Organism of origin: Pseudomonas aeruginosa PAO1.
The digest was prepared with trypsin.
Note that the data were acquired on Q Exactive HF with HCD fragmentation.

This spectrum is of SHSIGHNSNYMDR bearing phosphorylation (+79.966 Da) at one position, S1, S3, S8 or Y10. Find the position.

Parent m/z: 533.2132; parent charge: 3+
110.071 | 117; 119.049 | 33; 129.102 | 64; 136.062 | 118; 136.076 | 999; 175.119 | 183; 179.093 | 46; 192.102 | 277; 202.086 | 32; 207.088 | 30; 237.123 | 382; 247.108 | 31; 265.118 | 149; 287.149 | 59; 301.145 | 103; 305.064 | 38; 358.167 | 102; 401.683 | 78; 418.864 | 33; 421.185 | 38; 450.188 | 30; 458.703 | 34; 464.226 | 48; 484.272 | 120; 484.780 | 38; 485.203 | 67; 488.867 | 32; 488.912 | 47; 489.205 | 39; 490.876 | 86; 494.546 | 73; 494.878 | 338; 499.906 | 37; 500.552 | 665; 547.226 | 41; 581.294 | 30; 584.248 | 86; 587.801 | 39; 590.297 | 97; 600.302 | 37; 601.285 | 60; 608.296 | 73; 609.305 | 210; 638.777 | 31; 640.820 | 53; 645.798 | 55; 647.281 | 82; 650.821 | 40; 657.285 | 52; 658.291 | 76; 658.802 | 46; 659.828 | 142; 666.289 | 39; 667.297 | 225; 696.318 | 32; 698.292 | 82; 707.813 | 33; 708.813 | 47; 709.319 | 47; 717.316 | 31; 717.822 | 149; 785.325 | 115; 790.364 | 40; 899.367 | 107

b2 at 305.064 and y11^2 at 647.281 will fit S1 but will not fit S3. Agreement with y11^2 at 647.281, y6 at 785.325 and y7 at 899.367 is found for S1 but not for S8. y4 at 584.248, y6 at 785.325 and y7 at 899.367 will fit S1 but will not fit Y10. The site turns out to be S1: S[Phospho]HSIGHNSNYMDR.

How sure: 0.99
Peaks accounted for:
mz,ion
110.071,immonium H
136.076,immonium Y
175.119,y1
207.088,b2-H3PO4
301.145,b6-H3PO4^2
305.064,b2
358.167,b7-H3PO4^2
401.683,b8-H3PO4^2
421.185,y3
450.188,y7^2
458.703,b9-H3PO4^2
464.226,b5-H3PO4
500.552,precursor-H3PO4^3
547.226,y9^2
584.248,y4
601.285,b6-H3PO4
638.777,y11-NH3^2
647.281,y11^2
698.292,y5
785.325,y6
899.367,y7